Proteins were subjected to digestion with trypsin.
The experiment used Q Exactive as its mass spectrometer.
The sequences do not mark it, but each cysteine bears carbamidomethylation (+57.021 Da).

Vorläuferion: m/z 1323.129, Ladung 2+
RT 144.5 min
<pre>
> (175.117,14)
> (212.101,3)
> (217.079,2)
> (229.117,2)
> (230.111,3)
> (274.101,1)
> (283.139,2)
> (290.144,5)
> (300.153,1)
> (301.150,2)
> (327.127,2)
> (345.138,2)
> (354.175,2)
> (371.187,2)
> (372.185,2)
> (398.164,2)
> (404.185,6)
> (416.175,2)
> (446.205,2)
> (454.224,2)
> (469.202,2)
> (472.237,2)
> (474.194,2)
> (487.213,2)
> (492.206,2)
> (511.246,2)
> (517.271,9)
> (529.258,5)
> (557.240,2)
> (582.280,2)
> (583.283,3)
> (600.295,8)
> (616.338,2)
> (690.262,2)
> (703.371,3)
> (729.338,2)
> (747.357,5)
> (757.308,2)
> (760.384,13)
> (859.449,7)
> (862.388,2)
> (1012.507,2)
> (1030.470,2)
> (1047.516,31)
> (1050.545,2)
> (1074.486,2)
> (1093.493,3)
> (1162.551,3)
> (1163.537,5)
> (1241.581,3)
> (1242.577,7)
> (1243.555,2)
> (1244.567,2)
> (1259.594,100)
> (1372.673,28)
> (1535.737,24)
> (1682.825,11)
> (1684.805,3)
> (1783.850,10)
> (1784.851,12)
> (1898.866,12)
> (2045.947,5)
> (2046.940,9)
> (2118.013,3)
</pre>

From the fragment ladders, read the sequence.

Converting the precursor at m/z 1323.129 (2+) to neutral mass gives 2644.243 Da.

y series, read from the C-terminus, starting from water plus a proton (19.018):
y1 175.117: +156.099 = R
y2 290.144: +115.027 = D
y3 404.185: +114.041 = N
y4 517.271: +113.086 = L/I
y5 616.338: +99.067 = V
y6 703.371: +87.033 = S
y7 760.384: +57.013 = G
y8 859.449: +99.065 = V
y10 1047.516: +188.067 = a gap that fits G + M, or S + T (order open)
y11 1162.551: +115.035 = D
y12 1259.594: +97.043 = P
y13 1372.673: +113.079 = L/I
y14 1535.737: +163.064 = Y
y15 1682.825: +147.088 = F
Mass difference, last y ion to MH+: 962.43 = a gap (residues unknown)

The b series is read from the N-terminus and starts from a proton (1.007):
b? 371.187: +370.180 = a gap (residues unknown)
b? 472.237: +101.050 = T
b? 529.258: +57.021 = G
b? 600.295: +71.037 = A
b? 747.357: +147.062 = F
b? 862.388: +115.031 = D

The complement of y 1682.825 lies 101.04 from b 862.388: T

Partial sequence: [gap 370.180]TGAFDTFYLPD[gap 188.067]VGSVLNDR. I and L are not distinguished.

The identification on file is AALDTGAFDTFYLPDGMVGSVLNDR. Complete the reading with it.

AALD weighs 370.185, for the gap of 370.180.
GM weighs 188.062, for the gap of 188.067.
Its calculated mass is 2644.248 Da, and the precursor gives 2644.243.

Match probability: 99%
Assignments: y1 175.117 | y2 290.144 | y3 404.185 | y4 517.271 | y5 616.338 | y6 703.371 | y7 760.384 | y8 859.449 | y10 1047.516 | y11 1162.551 | y12 1259.594 | y13 1372.673 | y14 1535.737 | y15 1682.825 | y16 1783.850 | y17 1898.866 | y18 2045.947 | b4 371.187 | b5 472.237 | b6 529.258 | b7 600.295 | b8 747.357 | b9 862.388 | y12-H2O 1241.581 | y12-NH3 1242.577 | y23-NH3++ 1243.555 | b5-H2O 454.224 | b6-H2O 511.246 | b7-H2O 582.280 | b8-H2O 729.338 | int. TGA-H2O 212.101 | int. DT 217.079 | int. LD 229.117 | int. TGA 230.111 | int. DTG 274.101 | int. ALD 300.153 | int. DTGA 345.138 | y16 isotope 1784.851 | y18 isotope 2046.940